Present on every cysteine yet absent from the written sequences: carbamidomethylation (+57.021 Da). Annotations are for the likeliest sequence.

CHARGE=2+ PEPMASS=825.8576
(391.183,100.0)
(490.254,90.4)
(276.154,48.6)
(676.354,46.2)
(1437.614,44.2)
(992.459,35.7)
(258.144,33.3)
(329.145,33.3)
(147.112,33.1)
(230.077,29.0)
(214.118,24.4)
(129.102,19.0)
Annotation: [(147.112, "y1"), (276.154, "y2"), (391.183, "y3"), (490.254, "y4"), (676.354, "y6"), (992.459, "y9"), (1437.614, "y14"), (214.118, "b2"), (329.145, "b3"), (129.102, "y1-H2O"), (258.144, "y2-H2O"), (230.077, "int. ND")]
Peptide candidates:
1. VNDGGTDNSDSVVDEK: very strong
Elemental formula: C64H103N19O32; Bond coverage: 8 of 15; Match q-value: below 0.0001; Organism: Glycine max; Measured neutral mass: 1649.701 Da; Stretches of unproven order: V1-N2, G4-D7, N8-D10, S11-V12

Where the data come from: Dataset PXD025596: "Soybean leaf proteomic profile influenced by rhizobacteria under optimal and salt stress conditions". The analysed material came from Glycine max. Conditions of this sample: material: leaf; setting: growth chamber, vermiculite; time: 28 days after planting. Protein cleavage by trypsin. Analysis was carried out on Q Exactive HF.